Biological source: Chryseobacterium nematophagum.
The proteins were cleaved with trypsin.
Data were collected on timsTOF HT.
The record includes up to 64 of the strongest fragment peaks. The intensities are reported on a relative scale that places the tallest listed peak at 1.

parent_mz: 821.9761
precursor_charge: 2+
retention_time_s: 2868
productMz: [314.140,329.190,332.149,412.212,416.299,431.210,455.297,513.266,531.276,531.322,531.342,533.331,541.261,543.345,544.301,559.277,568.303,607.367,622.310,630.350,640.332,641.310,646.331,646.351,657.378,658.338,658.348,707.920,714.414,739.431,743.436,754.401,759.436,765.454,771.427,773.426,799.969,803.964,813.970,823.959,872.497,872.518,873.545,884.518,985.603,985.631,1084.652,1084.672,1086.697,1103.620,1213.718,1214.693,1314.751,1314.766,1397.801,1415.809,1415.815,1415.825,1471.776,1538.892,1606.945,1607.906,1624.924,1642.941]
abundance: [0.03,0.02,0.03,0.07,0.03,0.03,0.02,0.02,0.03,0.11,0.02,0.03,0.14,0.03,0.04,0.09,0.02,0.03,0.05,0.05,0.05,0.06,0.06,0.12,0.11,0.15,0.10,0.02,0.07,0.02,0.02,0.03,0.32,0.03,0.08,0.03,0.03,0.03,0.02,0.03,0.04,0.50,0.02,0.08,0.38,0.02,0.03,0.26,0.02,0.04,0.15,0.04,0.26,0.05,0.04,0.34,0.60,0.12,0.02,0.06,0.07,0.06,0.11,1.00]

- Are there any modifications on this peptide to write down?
  The answer is no.

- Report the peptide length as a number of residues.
  Number of residues: 14.

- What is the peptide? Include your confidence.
  NITTEVLLLDDIKR (high)

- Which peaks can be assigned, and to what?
  416.30 → y3
531.32 → y4
646.35 → y5
759.44 → y6
872.52 → y7
985.60 → y8
1084.67 → y9
1213.72 → y10
607.37 → y10^2+
1314.77 → y11
1415.81 → y12
559.28 → b5
658.34 → b6
771.43 → b7
884.52 → b8
1397.80 → y12-H2O
412.21 → b4-H2O
541.26 → b5-H2O
640.33 → b6-H2O
641.31 → b6-NH3
754.40 → b7-NH3
531.28 → a5
630.35 → a6
1642.94 → parent

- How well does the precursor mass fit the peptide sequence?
  The theoretical value, m/z 821.9723, yields a relative error of +4.6 ppm.

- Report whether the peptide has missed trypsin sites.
  The chain stayed uncut after K13, which makes 1.